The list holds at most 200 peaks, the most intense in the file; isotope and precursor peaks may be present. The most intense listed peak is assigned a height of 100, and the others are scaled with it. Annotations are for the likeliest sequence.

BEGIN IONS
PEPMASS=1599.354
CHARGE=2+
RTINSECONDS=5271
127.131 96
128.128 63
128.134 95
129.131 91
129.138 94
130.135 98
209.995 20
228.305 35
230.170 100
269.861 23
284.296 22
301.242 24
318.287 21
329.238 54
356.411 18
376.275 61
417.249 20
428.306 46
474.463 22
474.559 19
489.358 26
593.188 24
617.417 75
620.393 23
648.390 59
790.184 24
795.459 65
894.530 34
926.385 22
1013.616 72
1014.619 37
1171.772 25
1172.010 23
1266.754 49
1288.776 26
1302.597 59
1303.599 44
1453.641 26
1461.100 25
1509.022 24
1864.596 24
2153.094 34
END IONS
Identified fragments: y1+ +K[TMT6plex] = 376.275, y2+ +L = 489.358, y4+ +GA = 617.417, y8+ = 1013.616, y11+ +GPV = 1266.754, b1+ +[TMT6plex]-V = 329.238, b2+ +V = 428.306, b4+ +GY = 648.390, b5+ +F = 795.459, b6+ +V = 894.530, b10+ = 1302.597, a1+ = 301.242, a4+ = 620.393, tag ion = 230.170, reporter ion = 127.131, reporter ion = 128.128, reporter ion = 128.134, reporter ion = 129.131, reporter ion = 129.138, reporter ion = 130.135, y8+ isotope = 1014.619, b10+ isotope = 1303.599
Best hit: [TMT6plex]-VVGYFVSGC[Methylthio]DPTIM[Oxidation]GIGPVPAIN[Deamidated]GALK[TMT6plex] selected as M+1
Certainty: strong, 90%
Formula: C139[13C]8H236N30[15N]2O40S3; Explained intensity: 74%; Bonds covered: 11 of 26; Organism: Oryctolagus cuniculus; Precursor neutral mass: 3196.693 Da (M+1 peak); Residues whose order the peaks leave open: G3-Y4, S7-D10, P11-I16, G17-V19, P20-N23, G24-A25

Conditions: Source organism: Oryctolagus cuniculus. Experimental condition: strain: New Zealand White; material: left ventricular myocardium; tmt channels: daunorubicin-treated and saline control, 3 animals each. The proteins underwent trypsin digestion. Spectra were acquired by HCD fragmentation; the instrument was Q Exactive.